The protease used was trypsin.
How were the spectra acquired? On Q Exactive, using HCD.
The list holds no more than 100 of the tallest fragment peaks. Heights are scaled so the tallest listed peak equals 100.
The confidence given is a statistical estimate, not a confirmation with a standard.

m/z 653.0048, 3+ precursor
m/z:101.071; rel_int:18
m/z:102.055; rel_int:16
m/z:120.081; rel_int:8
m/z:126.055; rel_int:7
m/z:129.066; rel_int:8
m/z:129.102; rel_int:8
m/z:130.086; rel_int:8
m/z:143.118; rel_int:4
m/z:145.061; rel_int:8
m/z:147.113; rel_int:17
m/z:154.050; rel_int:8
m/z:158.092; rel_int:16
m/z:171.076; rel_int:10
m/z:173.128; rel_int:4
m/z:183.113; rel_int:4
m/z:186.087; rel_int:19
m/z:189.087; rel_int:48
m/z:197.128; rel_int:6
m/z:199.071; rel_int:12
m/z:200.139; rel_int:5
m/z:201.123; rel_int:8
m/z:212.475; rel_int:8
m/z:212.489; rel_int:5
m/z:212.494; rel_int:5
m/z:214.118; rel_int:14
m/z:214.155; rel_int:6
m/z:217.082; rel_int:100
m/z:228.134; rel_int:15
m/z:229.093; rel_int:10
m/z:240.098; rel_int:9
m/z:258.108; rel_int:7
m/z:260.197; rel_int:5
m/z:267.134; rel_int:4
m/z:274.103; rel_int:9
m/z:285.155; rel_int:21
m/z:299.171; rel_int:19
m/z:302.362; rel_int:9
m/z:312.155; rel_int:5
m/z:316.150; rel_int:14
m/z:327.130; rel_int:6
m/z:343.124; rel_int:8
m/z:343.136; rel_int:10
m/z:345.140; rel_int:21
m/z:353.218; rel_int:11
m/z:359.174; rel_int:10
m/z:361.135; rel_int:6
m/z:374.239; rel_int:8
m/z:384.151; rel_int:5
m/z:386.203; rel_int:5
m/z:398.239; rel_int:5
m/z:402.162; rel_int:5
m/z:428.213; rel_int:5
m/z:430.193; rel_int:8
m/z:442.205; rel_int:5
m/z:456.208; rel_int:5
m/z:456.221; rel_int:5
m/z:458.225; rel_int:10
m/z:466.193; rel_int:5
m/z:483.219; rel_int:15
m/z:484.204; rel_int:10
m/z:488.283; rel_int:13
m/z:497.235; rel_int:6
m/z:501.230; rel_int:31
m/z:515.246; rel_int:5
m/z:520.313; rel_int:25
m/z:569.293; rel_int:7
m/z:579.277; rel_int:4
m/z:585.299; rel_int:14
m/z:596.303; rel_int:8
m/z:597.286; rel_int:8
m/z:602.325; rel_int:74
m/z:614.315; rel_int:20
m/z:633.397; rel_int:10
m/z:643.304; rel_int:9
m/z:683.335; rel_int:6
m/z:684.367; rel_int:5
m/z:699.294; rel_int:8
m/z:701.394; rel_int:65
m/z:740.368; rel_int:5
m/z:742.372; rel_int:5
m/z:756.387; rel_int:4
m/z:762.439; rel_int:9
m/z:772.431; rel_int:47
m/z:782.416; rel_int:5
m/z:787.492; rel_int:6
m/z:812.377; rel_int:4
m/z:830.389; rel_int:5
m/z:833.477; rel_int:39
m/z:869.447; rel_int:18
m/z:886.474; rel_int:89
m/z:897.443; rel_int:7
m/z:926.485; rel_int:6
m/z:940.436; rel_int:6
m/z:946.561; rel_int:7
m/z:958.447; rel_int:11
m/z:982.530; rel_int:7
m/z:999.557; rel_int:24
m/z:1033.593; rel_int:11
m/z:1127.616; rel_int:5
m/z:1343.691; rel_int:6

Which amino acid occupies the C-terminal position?
Residue: lysine (K).

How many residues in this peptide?
Its length is 18 residues.

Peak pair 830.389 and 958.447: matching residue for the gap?
Gap of 128.058 observed, consistent with residue mass 128.059 for glutamine (Q).

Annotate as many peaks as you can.
  147.113 y1 +K
  260.197 y2 +I
  374.239 y3 +N
  488.283 y4 +N
  602.325 y5 +N
  701.394 y6 +V
  772.431 y7 +A
  886.474 y8 +N
  999.557 y9 +I
  1127.616 y10 +Q
  1343.691 y12 +SE
  217.082 b2 +SE
  316.150 b3 +V
  430.193 b4 +N
  501.230 b5 +A
  614.315 b6 +L
  830.389 b8 +SE
  958.447 b9 +Q
  129.102 y1-18
  130.086 y1-17
  585.299 y5-17
  684.367 y6-17
  869.447 y8-17
  982.530 y9-17
  926.485 y17-18^2
  199.071 b2-18
  483.219 b5-18
  484.204 b5-17
  596.303 b6-18
  597.286 b6-17
  683.335 b7-18
  812.377 b8-18
  940.436 b9-18
  189.087 a2
  158.092 int(NA-28)
  173.128 int(LS-28)
  183.113 int(LS-18)
  186.087 int(NA)
  200.139 int(IN-28)
  201.123 int(LS)
  214.118 int(VN)
  228.134 int(IN)
  229.093 int(NN)
  240.098 int(EQ-18)
  258.108 int(EQ)
  285.155 int(VNA)
  299.171 int(NAL)
  327.130 int(SEQ-18)
  343.136 int(NNN)
  345.140 int(SEQ)
  386.203 int(NALS)
  398.239 int(VNAL)
  442.205 int(VNNN)
  456.221 int(NNNI)
  458.225 int(LSEQ)
  101.071 immonium Q
  102.055 immonium E

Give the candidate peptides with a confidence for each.
SEVNALSEQINAVNNNIK - 99%

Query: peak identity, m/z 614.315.
That's b6 at m/z 614.315, in other words the first 6 residues (SEVNAL), charge 1+.

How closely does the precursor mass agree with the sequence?
Calc. m/z 653.0044, error +0.7 ppm.

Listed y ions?
y1, y2, y3, y4, y5, y6, y7, y8, y9, y10 and y12.

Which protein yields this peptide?
DotF (dotF, O54615), residues 140 to 157; number of other genes with the same peptide: 2.